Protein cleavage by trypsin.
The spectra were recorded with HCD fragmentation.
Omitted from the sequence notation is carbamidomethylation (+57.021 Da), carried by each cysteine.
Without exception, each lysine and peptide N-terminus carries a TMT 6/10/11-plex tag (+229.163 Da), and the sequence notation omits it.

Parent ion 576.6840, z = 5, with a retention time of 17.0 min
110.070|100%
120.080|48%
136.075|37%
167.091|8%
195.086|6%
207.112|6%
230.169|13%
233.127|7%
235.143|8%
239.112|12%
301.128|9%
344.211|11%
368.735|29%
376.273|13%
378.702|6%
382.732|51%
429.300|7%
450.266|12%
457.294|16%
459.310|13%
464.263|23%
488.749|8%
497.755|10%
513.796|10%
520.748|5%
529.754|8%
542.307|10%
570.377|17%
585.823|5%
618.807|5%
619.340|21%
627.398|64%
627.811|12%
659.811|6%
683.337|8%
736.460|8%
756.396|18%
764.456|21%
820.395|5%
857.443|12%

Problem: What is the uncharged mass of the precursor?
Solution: 2878.384 Da, where the mass equals 5 times (m/z − 1.00728).

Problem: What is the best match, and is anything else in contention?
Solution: NILGHYVGSFEDPYHTHCM(ox)K (confident)

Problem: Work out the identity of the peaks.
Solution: 110.070: Imm-H; 120.080: Imm-F; 136.075: Imm-Y; 167.091: internal GH-28; 195.086: internal GH; 230.169: intact tag; 239.112: internal HT; 301.128: internal HY; 344.211: b1; 376.273: y1; 382.732: b5^2; 429.300: a2; 457.294: b2; 459.310: y2-64; 464.263: b6^2; 497.755: y6-64^2; 513.796: b7^2; 520.748: y6-18^2; 529.754: y6^2; 542.307: b8^2; 570.377: b3; 585.823: b9^2; 619.340: y3-64; 627.398: b4; 627.811: y8-64^2; 659.811: y8^2; 683.337: y3; 736.460: a5; 756.396: y4-64; 764.456: b5; 820.395: y4; 857.443: y5-64

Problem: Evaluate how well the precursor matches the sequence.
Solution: Expected m/z 576.6860; deviation -3.5 ppm.

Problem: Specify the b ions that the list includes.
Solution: b1, b2, b3, b4, b5, b6, b7, b8 and b9.

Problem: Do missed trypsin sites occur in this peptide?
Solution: Missed sites: 0.

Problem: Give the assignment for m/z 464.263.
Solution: The annotation at m/z 464.263 is b6^2, which stands for the first 6 residues (NILGHY), charge 2+.